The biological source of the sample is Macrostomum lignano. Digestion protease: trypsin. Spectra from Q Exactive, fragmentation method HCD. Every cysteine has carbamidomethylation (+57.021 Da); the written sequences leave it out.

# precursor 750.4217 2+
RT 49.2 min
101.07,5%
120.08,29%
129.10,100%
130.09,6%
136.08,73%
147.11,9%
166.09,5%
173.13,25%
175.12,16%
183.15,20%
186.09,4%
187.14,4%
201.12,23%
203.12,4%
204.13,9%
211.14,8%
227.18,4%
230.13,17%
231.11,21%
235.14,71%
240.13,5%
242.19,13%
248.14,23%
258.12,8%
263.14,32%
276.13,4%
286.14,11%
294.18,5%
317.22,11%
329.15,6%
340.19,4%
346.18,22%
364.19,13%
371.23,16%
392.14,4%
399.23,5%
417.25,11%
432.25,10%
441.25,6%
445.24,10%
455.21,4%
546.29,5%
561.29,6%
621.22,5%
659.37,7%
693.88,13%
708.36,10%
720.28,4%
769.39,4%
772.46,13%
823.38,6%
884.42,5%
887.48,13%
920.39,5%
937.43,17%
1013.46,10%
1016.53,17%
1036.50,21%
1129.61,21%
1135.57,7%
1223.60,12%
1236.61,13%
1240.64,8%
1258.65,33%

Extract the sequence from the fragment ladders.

The 2+ precursor ion, m/z 750.4217, has neutral mass 1498.829 Da.

y fragments, read from the C-terminus, starting with one water and one proton (19.018):
y1 175.12: +156.10 = R
y3 417.25: +242.13 = possibly E + L/I, or K + N (order not shown)
y4 546.29: +129.04 = E
y5 659.37: +113.08 = L/I
y6 772.46: +113.09 = L/I
y7 887.48: +115.02 = D
y8 1016.53: +129.05 = E
y9 1129.61: +113.08 = L/I
y10 1258.65: +129.04 = E
Last y -> MH+ (whole peptide): 241.19 = possibly K + L/I (order not shown)

The b-ion series, read from the N-terminus, with a start of 1.007 (one proton):
b2 242.19: +241.18 = possibly K + L/I (order not shown)
b3 371.23: +129.04 = E

Reading, N- to C-terminus: [241.18 Da]ELEDLLE[242.13 Da]R (unresolved stretches are given as masses). Leu and Ile weigh the same, so both are written L.

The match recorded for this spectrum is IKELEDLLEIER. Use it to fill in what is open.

241.18 = IK (calculated 241.179)
242.13 = IE (calculated 242.127)
Its calculated mass is 1498.824 Da, and the precursor gives 1498.829.

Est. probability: 0.99
Peak identities: {"y1": 175.12, "b2": 242.19, "b3": 371.23, "y3": 417.25, "y4": 546.29, "y5": 659.37, "y11++": 693.88, "y6": 772.46, "y7": 887.48, "y8": 1016.53, "y9": 1129.61, "y10-H2O": 1240.64, "y10": 1258.65}
Apparently also in the isolation window: YVTVVNDFEDLGK, charge 2, m/z 749.87; its peaks: y1 147.11, y2 204.13, b2 263.14, y3 317.22, b3 364.19, y4 432.25, y5 561.29, y6 708.36, y7 823.38, y8 937.43, y9 1036.50, y10 1135.57, y11 1236.61